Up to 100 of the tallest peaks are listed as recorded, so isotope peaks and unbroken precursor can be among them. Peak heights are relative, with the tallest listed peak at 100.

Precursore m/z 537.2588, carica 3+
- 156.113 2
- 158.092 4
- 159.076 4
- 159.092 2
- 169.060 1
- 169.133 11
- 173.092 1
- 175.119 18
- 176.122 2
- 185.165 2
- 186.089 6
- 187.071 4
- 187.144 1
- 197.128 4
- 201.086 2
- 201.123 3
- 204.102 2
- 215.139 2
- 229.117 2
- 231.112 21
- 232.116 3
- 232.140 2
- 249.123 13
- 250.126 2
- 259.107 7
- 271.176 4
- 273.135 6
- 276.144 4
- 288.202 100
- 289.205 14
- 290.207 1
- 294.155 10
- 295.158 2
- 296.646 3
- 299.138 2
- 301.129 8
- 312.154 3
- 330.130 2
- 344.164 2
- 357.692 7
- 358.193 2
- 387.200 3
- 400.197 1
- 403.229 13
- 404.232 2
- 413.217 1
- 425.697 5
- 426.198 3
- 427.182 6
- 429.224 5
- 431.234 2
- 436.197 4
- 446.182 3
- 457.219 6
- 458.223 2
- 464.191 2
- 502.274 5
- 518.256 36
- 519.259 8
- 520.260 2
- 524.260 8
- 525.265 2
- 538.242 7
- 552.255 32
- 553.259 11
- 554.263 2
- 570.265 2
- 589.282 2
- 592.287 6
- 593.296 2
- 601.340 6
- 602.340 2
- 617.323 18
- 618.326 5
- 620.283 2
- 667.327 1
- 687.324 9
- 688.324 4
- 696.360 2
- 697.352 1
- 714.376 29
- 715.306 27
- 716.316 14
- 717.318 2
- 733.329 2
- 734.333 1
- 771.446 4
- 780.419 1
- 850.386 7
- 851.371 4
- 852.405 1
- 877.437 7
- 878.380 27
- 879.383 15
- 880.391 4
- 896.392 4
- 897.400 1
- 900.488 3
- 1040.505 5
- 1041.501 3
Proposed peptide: EFGVHYYPVDDIR 99%
Modifications: none
Theoretical neutral mass: 1608.7573 Da
Matched intensity: 69%
Cleavages seen: 10 of 12
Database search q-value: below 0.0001
From protein: 3-isopropylmalate dehydratase large subunit (leuC, Q5LX06)
Organism: Ruegeria pomeroyi
Fragment annotation: y1 175.12 | y2 288.20 | y3 403.23 | y4 518.26 | y5 617.32 | y6 714.38 | y6(2+) 357.69 | y7 877.44 | y8 1040.51 | y9(2+) 589.28 | y11(2+) 667.33 | b5 570.27 | b6 733.33 | b7 896.39 | y1-17 158.09 | y2-17 271.18 | y6-18 696.36 | y6-17 697.35 | b2-18 259.11 | b5-18 552.26 | b7-18 878.38 | a2 249.12 | internal PV-28 169.13 | internal PV 197.13 | internal DI-28 201.12 | internal DI 229.12 | internal HY-28 273.14 | internal GVH 294.16 | internal HY 301.13 | internal PVD 312.15 | internal VDD 330.13 | internal VHY 400.20 | internal PVDD 427.18 | internal GVHY 457.22 | internal HYY 464.19 | y1+i 176.12 | a2+i 250.13 | y2+i 289.21 | y2+2i 290.21 | internal GVH+i 295.16 | y6(2+)+i 358.19 | y3+i 404.23 | internal GVHY+i 458.22 | y4+i 519.26 | y4+2i 520.26 | b5-18+i 553.26 | b5-18+2i 554.26 | y5+i 618.33 | b6+i 734.33 | b7-18+i 879.38 | b7-18+2i 880.39 | b7+i 897.40 | y8+i 1041.50

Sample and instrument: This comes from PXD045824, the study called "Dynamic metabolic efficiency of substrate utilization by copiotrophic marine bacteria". Species in the dataset: Alteromonas macleodii and Ruegeria pomeroyi DSS-3. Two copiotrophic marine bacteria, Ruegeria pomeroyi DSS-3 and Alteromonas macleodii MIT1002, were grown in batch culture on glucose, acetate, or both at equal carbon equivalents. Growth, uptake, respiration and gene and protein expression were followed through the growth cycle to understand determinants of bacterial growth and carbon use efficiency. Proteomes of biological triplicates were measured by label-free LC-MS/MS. Sample conditions: strain: DSS-3; material: cells; medium: acetate. For digestion, trypsin was used. Spectra from Orbitrap Fusion.